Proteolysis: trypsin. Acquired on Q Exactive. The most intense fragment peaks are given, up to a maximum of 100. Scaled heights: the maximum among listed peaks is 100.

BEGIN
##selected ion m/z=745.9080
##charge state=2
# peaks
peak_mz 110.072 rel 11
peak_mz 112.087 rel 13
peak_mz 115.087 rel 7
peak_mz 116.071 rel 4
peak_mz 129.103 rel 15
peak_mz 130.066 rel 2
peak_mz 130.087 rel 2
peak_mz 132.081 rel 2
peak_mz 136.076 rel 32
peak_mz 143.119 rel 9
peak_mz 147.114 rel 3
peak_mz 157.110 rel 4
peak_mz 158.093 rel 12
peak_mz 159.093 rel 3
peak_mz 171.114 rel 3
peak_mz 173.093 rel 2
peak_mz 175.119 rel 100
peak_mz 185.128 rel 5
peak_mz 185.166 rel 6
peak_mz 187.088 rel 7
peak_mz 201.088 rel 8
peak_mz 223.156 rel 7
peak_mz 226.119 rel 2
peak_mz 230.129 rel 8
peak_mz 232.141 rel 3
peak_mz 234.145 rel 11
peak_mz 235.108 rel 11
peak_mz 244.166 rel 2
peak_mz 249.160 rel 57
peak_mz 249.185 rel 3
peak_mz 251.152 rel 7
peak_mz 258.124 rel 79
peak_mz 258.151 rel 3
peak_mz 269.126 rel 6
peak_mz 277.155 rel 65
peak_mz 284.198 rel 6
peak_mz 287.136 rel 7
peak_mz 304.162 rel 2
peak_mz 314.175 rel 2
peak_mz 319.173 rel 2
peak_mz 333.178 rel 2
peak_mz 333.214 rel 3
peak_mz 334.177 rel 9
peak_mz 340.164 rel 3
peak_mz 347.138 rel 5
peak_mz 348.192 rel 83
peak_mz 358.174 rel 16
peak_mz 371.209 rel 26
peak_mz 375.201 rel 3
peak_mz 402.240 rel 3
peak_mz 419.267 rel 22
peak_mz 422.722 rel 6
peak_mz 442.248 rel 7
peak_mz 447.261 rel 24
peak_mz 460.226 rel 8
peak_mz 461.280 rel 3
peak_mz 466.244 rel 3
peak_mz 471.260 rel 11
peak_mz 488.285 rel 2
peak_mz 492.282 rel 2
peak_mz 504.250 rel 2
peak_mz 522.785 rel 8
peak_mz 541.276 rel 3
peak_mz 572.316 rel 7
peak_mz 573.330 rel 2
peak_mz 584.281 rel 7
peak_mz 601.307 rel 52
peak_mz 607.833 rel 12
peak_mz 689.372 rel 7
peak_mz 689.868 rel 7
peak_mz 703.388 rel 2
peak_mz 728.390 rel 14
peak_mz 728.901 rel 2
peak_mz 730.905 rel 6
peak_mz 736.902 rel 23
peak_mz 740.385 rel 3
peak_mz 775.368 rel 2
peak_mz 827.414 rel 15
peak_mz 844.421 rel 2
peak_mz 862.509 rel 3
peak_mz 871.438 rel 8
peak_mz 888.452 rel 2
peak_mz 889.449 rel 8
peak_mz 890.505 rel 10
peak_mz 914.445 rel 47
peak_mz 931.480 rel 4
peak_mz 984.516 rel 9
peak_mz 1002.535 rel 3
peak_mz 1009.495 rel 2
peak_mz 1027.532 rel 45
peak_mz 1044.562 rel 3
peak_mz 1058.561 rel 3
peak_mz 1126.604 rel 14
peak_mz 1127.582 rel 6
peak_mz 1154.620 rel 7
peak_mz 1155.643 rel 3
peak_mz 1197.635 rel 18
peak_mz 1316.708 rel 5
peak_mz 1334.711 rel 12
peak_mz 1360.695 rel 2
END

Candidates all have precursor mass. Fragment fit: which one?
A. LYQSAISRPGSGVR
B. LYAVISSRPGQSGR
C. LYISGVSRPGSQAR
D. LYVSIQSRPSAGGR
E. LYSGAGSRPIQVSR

Candidate B.

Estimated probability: 0.99
Peak annotations:
| m/z | ion |
|---|---|
| 112.087 | imm. R-NH3 |
| 136.076 | imm. Y |
| 143.119 | internal AV-CO |
| 157.110 | y1-H2O |
| 158.093 | y1-NH3 |
| 171.114 | internal AV |
| 175.119 | y1 |
| 232.141 | y2 |
| 235.108 | internal YA |
| 249.160 | a2 |
| 277.155 | b2 |
| 284.198 | internal AVI |
| 319.173 | y3 |
| 334.177 | internal YAV |
| 348.192 | b3 |
| 419.267 | a4 |
| 422.722 | y8++ |
| 447.261 | b4 |
| 466.244 | y9++ |
| 504.250 | y5 |
| 522.785 | y10++ |
| 572.316 | y11++ |
| 584.281 | y6-NH3 |
| 601.307 | y6 |
| 607.833 | y12++ |
| 689.372 | y13++ |
| 689.868 | y13++ iso1 |
| 736.902 | prec-H2O++ |
| 740.385 | y7-NH3 |
| 827.414 | y8-NH3 |
| 890.505 | b8 |
| 914.445 | y9-NH3 |
| 931.480 | y9 |
| 1027.532 | y10-NH3 |
| 1044.562 | y10 |
| 1126.604 | y11-NH3 |
| 1154.620 | b11-H2O |
| 1197.635 | y12-NH3 |
| 1316.708 | b13 |
| 1360.695 | y13-NH3 |